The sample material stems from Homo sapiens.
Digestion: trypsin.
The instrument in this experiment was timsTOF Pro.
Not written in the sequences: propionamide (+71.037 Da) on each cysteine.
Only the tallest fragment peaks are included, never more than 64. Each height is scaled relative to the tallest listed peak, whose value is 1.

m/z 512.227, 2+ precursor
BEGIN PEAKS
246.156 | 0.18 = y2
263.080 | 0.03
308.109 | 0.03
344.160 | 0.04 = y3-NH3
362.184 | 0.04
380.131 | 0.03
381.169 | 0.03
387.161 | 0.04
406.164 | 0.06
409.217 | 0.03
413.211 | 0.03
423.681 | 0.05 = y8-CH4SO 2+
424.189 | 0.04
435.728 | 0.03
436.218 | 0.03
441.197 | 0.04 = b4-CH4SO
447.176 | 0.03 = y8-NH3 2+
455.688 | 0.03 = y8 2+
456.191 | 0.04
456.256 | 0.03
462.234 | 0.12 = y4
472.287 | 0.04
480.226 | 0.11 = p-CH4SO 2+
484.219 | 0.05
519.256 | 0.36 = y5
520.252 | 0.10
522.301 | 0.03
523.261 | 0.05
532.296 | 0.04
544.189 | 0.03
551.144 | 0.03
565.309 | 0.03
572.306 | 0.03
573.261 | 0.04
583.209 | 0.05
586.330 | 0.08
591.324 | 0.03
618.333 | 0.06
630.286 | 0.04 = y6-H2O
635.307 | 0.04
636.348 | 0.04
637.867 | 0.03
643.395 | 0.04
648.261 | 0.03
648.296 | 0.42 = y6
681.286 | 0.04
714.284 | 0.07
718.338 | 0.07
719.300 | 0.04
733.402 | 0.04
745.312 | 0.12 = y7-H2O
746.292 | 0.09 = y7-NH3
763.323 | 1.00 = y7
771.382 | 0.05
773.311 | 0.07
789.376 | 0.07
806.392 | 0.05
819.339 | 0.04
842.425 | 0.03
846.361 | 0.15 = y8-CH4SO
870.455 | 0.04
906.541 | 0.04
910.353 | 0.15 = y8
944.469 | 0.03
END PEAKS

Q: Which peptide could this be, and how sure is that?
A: LM(+15.99)DEGTDAR (99%)

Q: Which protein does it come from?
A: Dynamin-2 (DNM2, P50570), residues 209 to 217; number of other genes with the same peptide: 2.

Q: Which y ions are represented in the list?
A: y2, y4, y5, y6, y7 and y8.

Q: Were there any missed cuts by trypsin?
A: Missed cleavages: none.